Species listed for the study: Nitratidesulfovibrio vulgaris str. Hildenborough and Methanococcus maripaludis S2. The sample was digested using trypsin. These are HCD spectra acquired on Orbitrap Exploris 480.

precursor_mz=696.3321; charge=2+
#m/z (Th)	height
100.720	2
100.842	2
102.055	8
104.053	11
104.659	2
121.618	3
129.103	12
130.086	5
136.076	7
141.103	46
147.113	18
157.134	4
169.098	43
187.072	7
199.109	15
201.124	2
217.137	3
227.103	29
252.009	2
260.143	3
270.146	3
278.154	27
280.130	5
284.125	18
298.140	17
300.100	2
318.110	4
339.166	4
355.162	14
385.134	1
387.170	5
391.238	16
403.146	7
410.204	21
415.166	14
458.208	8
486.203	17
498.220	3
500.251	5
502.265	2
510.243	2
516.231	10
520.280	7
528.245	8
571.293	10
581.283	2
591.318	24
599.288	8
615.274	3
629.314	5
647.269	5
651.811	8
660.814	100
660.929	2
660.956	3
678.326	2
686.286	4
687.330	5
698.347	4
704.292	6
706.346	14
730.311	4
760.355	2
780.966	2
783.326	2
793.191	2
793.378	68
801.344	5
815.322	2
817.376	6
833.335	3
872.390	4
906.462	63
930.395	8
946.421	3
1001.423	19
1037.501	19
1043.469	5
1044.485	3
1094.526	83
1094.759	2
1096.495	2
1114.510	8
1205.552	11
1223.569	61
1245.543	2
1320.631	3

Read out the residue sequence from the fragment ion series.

Precursor neutral mass is 1390.650 Da (m/z 696.3321, charge state 2+).

y ions read from the C-terminal end; the starting point is water plus a proton (19.018):
y1 147.113: +128.095 = K
y2 278.154: +131.041 = M
y3 391.238: +113.084 = L/I
y4 520.280: +129.042 = E
y5 591.318: +71.038 = A
y6 706.346: +115.028 = D
y7 793.378: +87.032 = S
y8 906.462: +113.084 = L/I
y9 1037.501: +131.039 = M
y10 1094.526: +57.025 = G
y11 1223.569: +129.043 = E
y12 1320.631: +97.062 = P
Step from the final y ion to the whole peptide (MH+): 71.03 = A

b ions, from the N-terminus, starting at a proton (1.007):
b2 169.098: +168.091 = a mass that would fit A + P
b3 298.140: +129.042 = E
b4 355.162: +57.022 = G
b5 486.203: +131.041 = M
b6 599.288: +113.085 = L/I
b8 801.344: +202.056 = a mass that would fit D + S
b9 872.390: +71.046 = A
b10 1001.423: +129.033 = E
b11 1114.510: +113.087 = L/I
b12 1245.543: +131.033 = M
Difference between MH+ less water and the last b ion: 128.10 = K

The match is APEGMLSDAEIMK (calculated mass 1390.647 Da). The ladders do not distinguish L from I.

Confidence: 0.99
Assignments: 147.113 [y(1) +K], 278.154 [y(2) +M], 391.238 [y(3) +I], 520.280 [y(4) +E], 591.318 [y(5) +A], 706.346 [y(6) +D], 793.378 [y(7) +S], 906.462 [y(8) +L], 1037.501 [y(9) +M], 1094.526 [y(10) +G], 1223.569 [y(11) +E], 1320.631 [y(12) +P], 660.814 [y(12)^2], 169.098 [b(2) +AP], 298.140 [b(3) +E], 355.162 [b(4) +G], 486.203 [b(5) +M], 599.288 [b(6) +L], 801.344 [b(8) +SD], 872.390 [b(9) +A], 1001.423 [b(10) +E], 1114.510 [b(11) +I], 1245.543 [b(12) +M], 129.103 [y(1)-H2O], 130.086 [y(1)-NH3], 260.143 [y(2)-H2O], 502.265 [y(4)-H2O], 1205.552 [y(11)-H2O], 651.811 [y(12)-H2O^2], 280.130 [b(3)-H2O], 581.283 [b(6)-H2O], 1096.495 [b(11)-H2O], 141.103 [a(2)], 270.146 [a(3)], 458.208 [a(5)], 571.293 [a(6)], 687.330 [precursor-H2O^2], 187.072 [int. EG], 199.109 [int. PE-CO], 201.124 [int. LS], 227.103 [int. PE], 284.125 [int. PEG], 300.100 [int. EGM-H2O], 318.110 [int. EGM], 403.146 [int. SDAE], 415.166 [int. PEGM], 102.055 [immonium E], 104.053 [immonium M]